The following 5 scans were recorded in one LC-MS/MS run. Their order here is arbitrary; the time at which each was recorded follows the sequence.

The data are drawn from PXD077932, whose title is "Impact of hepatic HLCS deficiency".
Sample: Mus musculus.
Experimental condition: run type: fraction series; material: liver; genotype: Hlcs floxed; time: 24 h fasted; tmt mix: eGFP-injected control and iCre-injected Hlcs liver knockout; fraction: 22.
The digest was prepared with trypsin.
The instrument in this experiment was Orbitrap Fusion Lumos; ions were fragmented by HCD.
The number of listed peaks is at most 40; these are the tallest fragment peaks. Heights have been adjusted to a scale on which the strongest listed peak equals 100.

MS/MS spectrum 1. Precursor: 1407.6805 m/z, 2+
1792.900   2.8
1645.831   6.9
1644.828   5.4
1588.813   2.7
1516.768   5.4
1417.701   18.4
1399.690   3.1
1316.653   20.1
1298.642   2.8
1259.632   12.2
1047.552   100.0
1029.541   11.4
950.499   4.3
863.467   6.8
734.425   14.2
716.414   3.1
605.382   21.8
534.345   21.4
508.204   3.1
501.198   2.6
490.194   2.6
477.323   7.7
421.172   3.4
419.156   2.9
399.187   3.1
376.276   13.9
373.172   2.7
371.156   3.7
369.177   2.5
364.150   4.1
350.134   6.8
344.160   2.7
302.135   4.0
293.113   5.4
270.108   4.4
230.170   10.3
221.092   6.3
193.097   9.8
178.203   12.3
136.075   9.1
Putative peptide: GYEASVDSLTFGAVTGPDPSEEAGTK(+229.16) [confident]
Ion assignments: 136.075 is Y immonium | 193.097 is a2 | 221.092 is b2 | 230.170 is whole tag | 270.108 is internal GPD | 293.113 is internal YE | 302.135 is internal SVD | 350.134 is b3 | 364.150 is internal YEA | 371.156 is internal TGPD | 373.172 is internal ASVD | 376.276 is y1 | 421.172 is b4 | 477.323 is y2 | 490.194 is b5-H2O | 508.204 is b5 | 534.345 is y3 | 605.382 is y4 | 716.414 is y5-H2O | 734.425 is y5 | 863.467 is y6 | 950.499 is y7 | 1029.541 is y8-H2O | 1047.552 is y8 | 1259.632 is y10 | 1298.642 is y11-H2O | 1316.653 is y11 | 1399.690 is y12-H2O | 1417.701 is y12 | 1516.768 is y13 | 1644.828 is y15 | 1645.831 is y15 iso1
Elution time: 63.8 minutes

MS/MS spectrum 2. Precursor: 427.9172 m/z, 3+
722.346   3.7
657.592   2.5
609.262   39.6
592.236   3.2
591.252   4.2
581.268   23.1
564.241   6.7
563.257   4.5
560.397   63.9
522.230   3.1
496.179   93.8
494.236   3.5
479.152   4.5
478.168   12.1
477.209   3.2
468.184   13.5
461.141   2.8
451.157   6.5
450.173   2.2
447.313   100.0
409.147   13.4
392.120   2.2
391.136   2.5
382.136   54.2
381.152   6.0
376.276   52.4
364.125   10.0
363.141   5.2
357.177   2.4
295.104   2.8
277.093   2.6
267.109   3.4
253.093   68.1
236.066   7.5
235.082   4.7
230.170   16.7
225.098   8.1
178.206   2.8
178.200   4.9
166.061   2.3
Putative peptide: DHENIIIAK(+229.16) [confident]
Ion assignments: 225.098 is a2 | 230.170 is whole tag | 235.082 is b2-H2O | 253.093 is b2 | 267.109 is internal HE | 357.177 is internal ENI | 363.141 is internal HEN-H2O | 364.125 is b3-H2O | 376.276 is y1 | 381.152 is internal HEN | 382.136 is b3 | 447.313 is y2 | 468.184 is a4 | 478.168 is b4-H2O | 479.152 is b4-NH3 | 494.236 is internal HENI | 496.179 is b4 | 560.397 is y3 | 581.268 is a5 | 591.252 is b5-H2O | 592.236 is b5-NH3 | 609.262 is b5 | 722.346 is b6
Elution time: 41.0 minutes

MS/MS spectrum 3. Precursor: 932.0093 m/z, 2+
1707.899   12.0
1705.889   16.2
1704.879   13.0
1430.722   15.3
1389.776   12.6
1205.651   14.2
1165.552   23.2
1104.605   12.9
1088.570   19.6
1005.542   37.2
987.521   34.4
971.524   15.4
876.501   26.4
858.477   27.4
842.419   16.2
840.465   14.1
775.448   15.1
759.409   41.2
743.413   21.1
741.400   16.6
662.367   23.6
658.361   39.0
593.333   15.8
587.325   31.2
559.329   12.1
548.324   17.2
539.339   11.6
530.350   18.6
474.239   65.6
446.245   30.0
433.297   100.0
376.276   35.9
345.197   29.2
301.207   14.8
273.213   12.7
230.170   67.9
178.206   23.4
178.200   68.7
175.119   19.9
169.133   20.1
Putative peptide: (+229.16)-DEIATVETINN(+0.98)GK(+229.16) [confident]
Ion assignments: 230.170 is whole tag | 345.197 is b1 | 376.276 is y1 | 433.297 is y2 | 446.245 is a2 | 474.239 is b2 | 548.324 is y3 | 559.329 is a3 | 587.325 is b3 | 658.361 is b4 | 662.367 is y4 | 741.400 is b5-H2O | 759.409 is b5 | 775.448 is y5 | 840.465 is b6-H2O | 858.477 is b6 | 876.501 is y6 | 987.521 is b7 | 1005.542 is y7 | 1088.570 is b8 | 1104.605 is y8 | 1205.651 is y9 | 1389.776 is y11 | 1430.722 is b11
Elution time: 55.5 minutes

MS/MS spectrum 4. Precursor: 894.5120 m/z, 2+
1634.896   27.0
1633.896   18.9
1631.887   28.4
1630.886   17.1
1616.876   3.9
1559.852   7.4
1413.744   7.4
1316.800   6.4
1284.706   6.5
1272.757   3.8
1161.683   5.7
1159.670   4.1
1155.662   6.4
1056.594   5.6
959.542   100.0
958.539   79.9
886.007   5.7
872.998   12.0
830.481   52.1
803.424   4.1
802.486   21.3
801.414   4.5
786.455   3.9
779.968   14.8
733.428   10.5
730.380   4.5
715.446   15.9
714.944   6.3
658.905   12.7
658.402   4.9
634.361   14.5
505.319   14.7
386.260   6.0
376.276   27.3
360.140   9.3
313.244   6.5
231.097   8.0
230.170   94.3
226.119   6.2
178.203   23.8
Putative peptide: TEELK(+229.16)PQVEEK(+229.16) [confident]
Ion assignments: 230.170 is whole tag | 231.097 is b2 | 360.140 is b3 | 376.276 is y1 | 505.319 is y2 | 634.361 is y3 | 658.402 is y7^2 | 714.944 is y8^2 | 733.428 is y4 | 802.486 is a5 | 830.481 is b5 | 958.539 is y6
Elution time: 37.4 minutes

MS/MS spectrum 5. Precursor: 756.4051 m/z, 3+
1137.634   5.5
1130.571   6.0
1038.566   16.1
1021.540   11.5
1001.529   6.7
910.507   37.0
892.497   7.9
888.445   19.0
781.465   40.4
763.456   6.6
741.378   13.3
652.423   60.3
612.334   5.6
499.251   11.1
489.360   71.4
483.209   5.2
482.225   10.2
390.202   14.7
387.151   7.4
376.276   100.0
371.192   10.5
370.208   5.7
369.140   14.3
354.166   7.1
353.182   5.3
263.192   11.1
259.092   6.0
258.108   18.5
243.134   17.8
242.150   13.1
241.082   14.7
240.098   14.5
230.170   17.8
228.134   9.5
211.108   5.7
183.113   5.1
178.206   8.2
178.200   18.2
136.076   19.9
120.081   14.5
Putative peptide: LQQELEFLEVQEEYIK(+229.16) [confident]
Ion assignments: 120.081 is F immonium | 136.076 is Y immonium | 228.134 is internal VQ | 230.170 is whole tag | 240.098 is internal QE-H2O | 241.082 is internal EE-H2O | 242.150 is b2 | 243.134 is internal EL | 258.108 is internal QE | 259.092 is internal EE | 353.182 is b3-NH3 | 369.140 is internal QEE-H2O | 370.208 is b3 | 371.192 is internal QEL | 376.276 is y1 | 387.151 is internal QEE | 390.202 is internal LEF | 482.225 is b4-NH3 | 489.360 is y2 | 499.251 is b4 | 612.334 is b5 | 652.423 is y3 | 741.378 is b6 | 763.456 is y4-H2O | 781.465 is y4 | 888.445 is b7 | 892.497 is y5-H2O | 910.507 is y5 | 1001.529 is b8 | 1021.540 is y6-NH3 | 1038.566 is y6 | 1130.571 is b9 | 1137.634 is y7
Elution time: 70.1 minutes